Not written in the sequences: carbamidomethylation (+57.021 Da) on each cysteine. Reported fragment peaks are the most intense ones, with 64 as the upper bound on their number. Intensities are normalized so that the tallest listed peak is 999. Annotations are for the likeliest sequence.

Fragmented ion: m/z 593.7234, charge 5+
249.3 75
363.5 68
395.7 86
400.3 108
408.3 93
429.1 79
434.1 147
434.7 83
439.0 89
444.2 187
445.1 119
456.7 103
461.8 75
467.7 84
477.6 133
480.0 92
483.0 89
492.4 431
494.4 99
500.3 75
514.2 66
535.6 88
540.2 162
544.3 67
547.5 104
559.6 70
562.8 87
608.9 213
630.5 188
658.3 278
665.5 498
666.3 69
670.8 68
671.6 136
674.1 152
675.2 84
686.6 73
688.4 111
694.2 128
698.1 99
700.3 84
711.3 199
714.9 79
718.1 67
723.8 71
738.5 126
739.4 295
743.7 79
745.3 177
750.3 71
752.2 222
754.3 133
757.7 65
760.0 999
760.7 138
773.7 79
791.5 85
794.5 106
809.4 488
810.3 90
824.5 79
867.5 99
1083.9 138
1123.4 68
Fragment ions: 760.0 is y13++; 809.4 is y14++; 674.1 is b11++; 752.2 is b13++; 540.2 is y4 or y14+++
Proposed sequence: QKHPDKELEQLVGIANYYALLHQQK with an M+1 precursor
Match confidence: tentative
Precursor neutral mass: 2963.581 Da (M+1 peak)

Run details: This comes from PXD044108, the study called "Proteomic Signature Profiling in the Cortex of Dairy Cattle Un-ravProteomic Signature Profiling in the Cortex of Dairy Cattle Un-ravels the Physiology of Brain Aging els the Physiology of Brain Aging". Species of origin: Bos taurus. Digest: trypsin. For these measurements the instrument was LTQ Orbitrap and fragmentation was done by CID. Expect fragment mass errors of up to 0.5 m/z.